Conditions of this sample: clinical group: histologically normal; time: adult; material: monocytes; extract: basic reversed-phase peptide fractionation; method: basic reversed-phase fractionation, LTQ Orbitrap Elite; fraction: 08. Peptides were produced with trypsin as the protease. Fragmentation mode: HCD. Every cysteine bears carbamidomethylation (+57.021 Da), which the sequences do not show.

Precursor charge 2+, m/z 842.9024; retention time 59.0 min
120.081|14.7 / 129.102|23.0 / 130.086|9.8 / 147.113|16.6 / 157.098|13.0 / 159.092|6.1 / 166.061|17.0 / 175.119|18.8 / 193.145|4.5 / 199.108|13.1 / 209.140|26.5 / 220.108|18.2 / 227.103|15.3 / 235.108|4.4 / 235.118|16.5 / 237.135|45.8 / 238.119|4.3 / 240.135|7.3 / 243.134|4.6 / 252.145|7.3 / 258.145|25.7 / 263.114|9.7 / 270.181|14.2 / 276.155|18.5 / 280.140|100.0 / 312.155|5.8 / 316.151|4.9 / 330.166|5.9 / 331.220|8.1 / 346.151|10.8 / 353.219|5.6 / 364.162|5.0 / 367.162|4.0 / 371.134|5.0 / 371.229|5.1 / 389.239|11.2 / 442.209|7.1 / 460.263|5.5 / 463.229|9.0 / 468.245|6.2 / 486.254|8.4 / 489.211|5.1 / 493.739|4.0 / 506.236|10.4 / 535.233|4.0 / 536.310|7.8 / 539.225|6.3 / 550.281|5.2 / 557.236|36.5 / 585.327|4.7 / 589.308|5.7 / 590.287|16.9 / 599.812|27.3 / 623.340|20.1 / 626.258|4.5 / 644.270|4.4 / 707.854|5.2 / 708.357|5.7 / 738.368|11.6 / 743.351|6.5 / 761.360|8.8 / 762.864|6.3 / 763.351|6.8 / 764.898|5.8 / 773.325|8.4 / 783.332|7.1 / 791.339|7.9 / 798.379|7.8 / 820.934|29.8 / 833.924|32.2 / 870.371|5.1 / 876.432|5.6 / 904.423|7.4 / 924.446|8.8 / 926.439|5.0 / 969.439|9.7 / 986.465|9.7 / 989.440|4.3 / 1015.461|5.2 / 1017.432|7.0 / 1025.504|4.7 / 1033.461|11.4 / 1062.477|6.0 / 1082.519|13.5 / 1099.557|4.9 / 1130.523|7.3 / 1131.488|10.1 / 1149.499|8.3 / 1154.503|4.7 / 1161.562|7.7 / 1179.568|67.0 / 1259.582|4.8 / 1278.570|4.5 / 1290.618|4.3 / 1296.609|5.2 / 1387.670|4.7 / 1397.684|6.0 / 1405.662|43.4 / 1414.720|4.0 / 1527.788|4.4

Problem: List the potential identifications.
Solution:
1) [+43.0058]-VHPEPGTWDSFLEK, 0.99

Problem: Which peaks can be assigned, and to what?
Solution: 120.081 F immonium | 129.102 y1-H2O | 130.086 y1-NH3 | 147.113 y1 | 159.092 W immonium | 199.108 internal PE-CO | 227.103 internal PE | 235.108 internal SF | 235.118 internal HP | 243.134 internal LE | 252.145 a2 | 258.145 y2-H2O | 276.155 y2 | 280.140 b2 | 346.151 internal HPE-H2O | 364.162 internal HPE | 371.229 y3-H2O | 389.239 y3 | 442.209 internal PGTW | 506.236 b4 | 536.310 y4 | 557.236 internal PGTWD | 590.287 y10²⁺ | 623.340 y5 | 644.270 internal PGTWDS | 738.368 y6 | 743.351 b7-H2O | 761.360 b7 | 762.864 y13-H2O²⁺ | 763.351 y13-NH3²⁺ | 924.446 y7 | 1025.504 y8 | 1082.519 y9 | 1131.488 b10-H2O | 1149.499 b10 | 1161.562 y10-H2O | 1179.568 y10 | 1405.662 y12

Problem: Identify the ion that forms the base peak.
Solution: m/z 280.140 corresponds to b2, i.e. the first 2 residues (VH), charge 1+.